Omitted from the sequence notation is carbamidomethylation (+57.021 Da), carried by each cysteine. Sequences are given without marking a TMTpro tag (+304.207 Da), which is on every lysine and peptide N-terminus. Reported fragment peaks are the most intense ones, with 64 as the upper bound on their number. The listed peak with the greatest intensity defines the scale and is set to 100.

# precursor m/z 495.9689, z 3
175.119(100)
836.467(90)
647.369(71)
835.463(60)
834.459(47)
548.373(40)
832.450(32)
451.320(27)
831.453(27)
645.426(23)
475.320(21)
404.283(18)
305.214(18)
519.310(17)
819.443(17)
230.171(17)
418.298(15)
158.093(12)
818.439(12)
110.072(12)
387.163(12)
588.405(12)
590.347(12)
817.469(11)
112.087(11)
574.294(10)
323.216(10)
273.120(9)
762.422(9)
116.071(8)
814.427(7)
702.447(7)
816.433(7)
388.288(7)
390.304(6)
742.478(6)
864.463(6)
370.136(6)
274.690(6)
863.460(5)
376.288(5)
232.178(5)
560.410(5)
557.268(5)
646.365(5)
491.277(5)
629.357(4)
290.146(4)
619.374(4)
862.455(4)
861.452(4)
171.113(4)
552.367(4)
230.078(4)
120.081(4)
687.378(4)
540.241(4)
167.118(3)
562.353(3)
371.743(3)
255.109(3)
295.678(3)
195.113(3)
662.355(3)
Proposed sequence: APSSPPPPK 0.98
Mods: only the fixed ones
Formula: C56[13C]14H114N12[15N]4O18
Precursor error: +0.0 ppm
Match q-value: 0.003
Assignments: 274.690 y(2)++, 305.214 tag ion, 323.216 y(3)++, 371.743 y(4)++, 451.320 y(1), 548.373 y(2), 619.374 a(4), 629.357 b(4)-H2O, 645.426 y(3), 647.369 b(4), 742.478 y(4)

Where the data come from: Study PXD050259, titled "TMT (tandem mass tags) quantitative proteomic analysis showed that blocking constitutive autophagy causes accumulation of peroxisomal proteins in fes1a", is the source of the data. Source organism: Arabidopsis thaliana. Sample details: material: seedlings; medium: MS solid medium. The digest was prepared with trypsin. Tandem mass spectra were obtained on Q Exactive HF by means of HCD fragmentation.